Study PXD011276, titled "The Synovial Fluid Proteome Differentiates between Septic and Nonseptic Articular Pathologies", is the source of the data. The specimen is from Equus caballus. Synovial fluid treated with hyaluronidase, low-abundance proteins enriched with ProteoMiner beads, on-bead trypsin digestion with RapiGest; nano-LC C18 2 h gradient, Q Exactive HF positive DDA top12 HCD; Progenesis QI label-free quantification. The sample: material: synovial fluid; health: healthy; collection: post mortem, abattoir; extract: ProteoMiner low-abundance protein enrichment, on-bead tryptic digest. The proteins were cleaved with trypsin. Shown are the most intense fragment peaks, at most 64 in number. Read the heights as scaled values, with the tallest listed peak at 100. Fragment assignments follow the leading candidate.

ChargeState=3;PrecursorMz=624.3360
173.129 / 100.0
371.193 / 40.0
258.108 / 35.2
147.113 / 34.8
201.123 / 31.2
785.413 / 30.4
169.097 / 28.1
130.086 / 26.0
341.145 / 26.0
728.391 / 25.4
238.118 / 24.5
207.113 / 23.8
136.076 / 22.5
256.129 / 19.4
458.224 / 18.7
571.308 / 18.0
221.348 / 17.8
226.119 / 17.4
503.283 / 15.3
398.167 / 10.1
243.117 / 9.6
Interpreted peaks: y1 +K 147.113 | y4 +DLQ 503.283 | y6 +PQ 728.391 | y7 +G 785.413 | b2 +TV 201.123 | b4 +QE 458.224 | b5 +L 571.308 | y1-NH3 130.086 | a2 173.129 | int PA 169.097 | int PQ 226.119 | int PAS-H2O 238.118 | int PAS 256.129 | int QE 258.108 | int PQD 341.145 | int QEL 371.193 | int GPQD 398.167
Sequence: TVQELLPASFGPQDLQK
Confidence: 90%
Elemental formula: C84H135N21O27
Calculated mass: 1869.9836 Da
Explained intensity: 87%
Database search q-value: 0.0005